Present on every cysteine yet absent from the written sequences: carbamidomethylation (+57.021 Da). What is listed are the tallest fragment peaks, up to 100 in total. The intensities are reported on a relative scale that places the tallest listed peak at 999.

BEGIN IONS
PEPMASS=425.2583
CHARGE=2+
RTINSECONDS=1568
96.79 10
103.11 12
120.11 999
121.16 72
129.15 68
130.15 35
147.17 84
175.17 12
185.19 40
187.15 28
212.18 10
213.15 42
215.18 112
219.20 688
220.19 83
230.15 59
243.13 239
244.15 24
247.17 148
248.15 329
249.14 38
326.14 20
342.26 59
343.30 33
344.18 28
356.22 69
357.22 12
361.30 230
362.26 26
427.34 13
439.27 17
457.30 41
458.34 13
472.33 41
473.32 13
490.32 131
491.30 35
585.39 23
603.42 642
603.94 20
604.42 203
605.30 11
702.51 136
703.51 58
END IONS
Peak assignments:
147.17: y1
248.15: y2
361.30: y3
490.32: y4
603.42: y5
702.51: y6
247.17: b2
129.15: y1-H2O
342.26: b3-H2O
219.20: a2
362.26: y3 13C
491.30: y4 13C
Call: FVLEITK
ID confidence: 99%
PTMs: none
Molecular formula: C41H68N8O11
Theoretical neutral mass: 848.5008 Da
Bond coverage: 6 of 6
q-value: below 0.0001
From protein: Mg2 transporter protein CorA family protein (Nmar_0303, A9A415)
Residues: 208-214
Taxon: Nitrosopumilus maritimus
Precursor neutral mass: 848.502 Da

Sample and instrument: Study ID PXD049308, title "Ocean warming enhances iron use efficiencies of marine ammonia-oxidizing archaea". Organism(s): Nitrosopumilus maritimus SCM1. Cleavage enzyme: trypsin. The instrument in this experiment was Orbitrap Fusion. Fragment tolerance: 0.5 m/z.